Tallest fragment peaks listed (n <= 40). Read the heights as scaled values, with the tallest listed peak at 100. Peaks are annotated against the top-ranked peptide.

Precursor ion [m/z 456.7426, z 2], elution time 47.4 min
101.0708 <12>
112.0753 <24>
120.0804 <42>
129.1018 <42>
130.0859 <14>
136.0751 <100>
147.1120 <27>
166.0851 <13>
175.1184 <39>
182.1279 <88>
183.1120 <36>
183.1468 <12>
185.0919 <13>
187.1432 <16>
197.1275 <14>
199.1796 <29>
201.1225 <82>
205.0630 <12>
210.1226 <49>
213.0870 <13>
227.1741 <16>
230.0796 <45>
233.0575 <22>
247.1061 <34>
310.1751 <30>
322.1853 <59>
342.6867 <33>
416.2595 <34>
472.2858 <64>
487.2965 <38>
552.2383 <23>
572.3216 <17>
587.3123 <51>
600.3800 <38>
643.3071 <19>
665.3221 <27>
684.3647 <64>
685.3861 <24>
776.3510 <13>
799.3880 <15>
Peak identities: y1 +R 175.1184, y4 +SPI 472.2858, y5 +D 587.3123, y6 +P 684.3647, y6(2+) 342.6867, a2 201.1225
Assignment: DLPDSPIR (confidence 95%)
PTMs: none
Calculated monoisotopic mass: 911.4712 Da
Mass error: -0.7 ppm
Cleavages seen: 4 of 7
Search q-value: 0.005
From protein: Putative N-acetylmannosamine-6-phosphate 2-epimerase (nanE, Q9KR62)
Taxon: Vibrio cholerae
Order taken from the database: D1-L2, S5-I7

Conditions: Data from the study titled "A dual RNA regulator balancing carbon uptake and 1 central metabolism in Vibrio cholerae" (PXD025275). Species: Vibrio cholerae O1 biovar El Tor str. N16961. Anti-FLAG co-immunoprecipitation from mid-log LB cultures; SP3 cleanup, reduction, alkylation, trypsin digestion; nanoLC on Acclaim PepMap C18 (50 cm) coupled to Q Exactive Plus; Proteome Discoverer SequestHT search. Experimental condition: material: cell lysate immunoprecipitate; genotype: wild type with SPA-tagged vcdP over-expression plasmid; treatment: anti-FLAG pull-down; medium: LB; time: mid-log phase. For digestion, trypsin was used. Recorded with HCD fragmentation (instrument: Q Exactive Plus).